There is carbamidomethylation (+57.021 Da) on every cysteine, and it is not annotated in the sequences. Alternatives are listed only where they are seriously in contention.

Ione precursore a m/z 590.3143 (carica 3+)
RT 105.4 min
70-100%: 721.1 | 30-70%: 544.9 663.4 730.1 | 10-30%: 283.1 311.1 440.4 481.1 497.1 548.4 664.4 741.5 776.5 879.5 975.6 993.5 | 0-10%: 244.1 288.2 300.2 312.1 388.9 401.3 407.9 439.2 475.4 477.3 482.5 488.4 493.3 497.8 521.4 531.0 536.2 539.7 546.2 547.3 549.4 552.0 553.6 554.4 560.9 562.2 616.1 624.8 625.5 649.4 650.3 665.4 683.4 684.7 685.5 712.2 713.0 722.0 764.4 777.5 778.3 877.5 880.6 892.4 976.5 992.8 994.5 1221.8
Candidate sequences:
#1 YFPIQDQTIDFLIR [99%]
Theoretical neutral mass: 1767.9196 Da
Mass error: +0.8 ppm
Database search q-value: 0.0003
Source protein: Lon protease (lon, Q600B5)
Residues: 619-632
Organism: Mesomycoplasma hyopneumoniae
Order taken from the database: Y1-F2, P3-I4, I13-R14
Peaks accounted for: 288.2 -> y2, 401.3 -> y3, 548.4 -> y4, 663.4 -> y5, 776.5 -> y6, 877.5 -> y7, 439.2 -> y7++, 560.9 -> y9++, 624.8 -> y10++, 730.1 -> y12++, 311.1 -> b2, 521.4 -> b4, 649.4 -> b5, 764.4 -> b6, 892.4 -> b7, 993.5 -> b8, 497.1 -> b8++, 741.5 -> b12++, 721.1 -> y12-H2O++, 488.4 -> b8-H2O++, 544.9 -> b9-H2O++, 283.1 -> a2, 493.3 -> a4, 549.4 -> y4 isotope, 650.3 -> b5 isotope, 664.4 -> y5 isotope, 777.5 -> y6 isotope, 994.5 -> b8 isotope

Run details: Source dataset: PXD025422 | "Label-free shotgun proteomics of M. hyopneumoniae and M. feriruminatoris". The study's record names Mesomycoplasma hyopneumoniae 232 and Mycoplasma feriruminatoris. Digest: trypsin. The fragmentation method was CID, and the measurements were made on LTQ Orbitrap Velos. Low-resolution MS/MS; allow 0.5 m/z on fragment masses.